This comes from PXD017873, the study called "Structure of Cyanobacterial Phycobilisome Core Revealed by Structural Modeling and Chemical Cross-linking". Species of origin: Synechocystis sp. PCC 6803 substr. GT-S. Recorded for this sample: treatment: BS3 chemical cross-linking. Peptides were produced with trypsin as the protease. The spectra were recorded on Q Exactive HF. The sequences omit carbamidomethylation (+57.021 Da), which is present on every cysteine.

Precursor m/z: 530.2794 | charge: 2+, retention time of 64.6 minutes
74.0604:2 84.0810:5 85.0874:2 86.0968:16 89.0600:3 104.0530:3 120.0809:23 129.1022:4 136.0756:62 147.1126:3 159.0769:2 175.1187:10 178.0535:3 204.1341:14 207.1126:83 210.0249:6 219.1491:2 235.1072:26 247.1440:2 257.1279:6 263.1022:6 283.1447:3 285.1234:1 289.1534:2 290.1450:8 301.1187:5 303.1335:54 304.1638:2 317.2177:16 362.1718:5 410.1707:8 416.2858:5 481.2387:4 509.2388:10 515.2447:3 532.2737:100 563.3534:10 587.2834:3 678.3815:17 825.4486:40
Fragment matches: Imm-K-NH3 at 84.0810, Imm-L/I at 86.0968, Imm-F at 120.0809, y1-H2O at 129.1022, Imm-Y at 136.0756, y1 at 147.1126, y2 at 204.1341, a2 at 207.1126, FV-CO internal at 219.1491, b2 at 235.1072, FV internal at 247.1440, FD internal at 263.1022, y3 at 317.2177, DFV internal at 362.1718, FDF internal at 410.1707, y4 at 416.2858, FDFV internal at 509.2388, y5 at 563.3534, y6 at 678.3815, y7 at 825.4486
Sequences that fit:
1) AYFDFVIGK (near certain)
Molecular formula: C53H74N10O13
Calculated mass: 1058.5437 Da
Mass error: +0.5 ppm
Intensity explained: 61%
Cleavages seen: 7 of 8
Taxon: Synechocystis sp.
Order not shown by the fragments: A1-Y2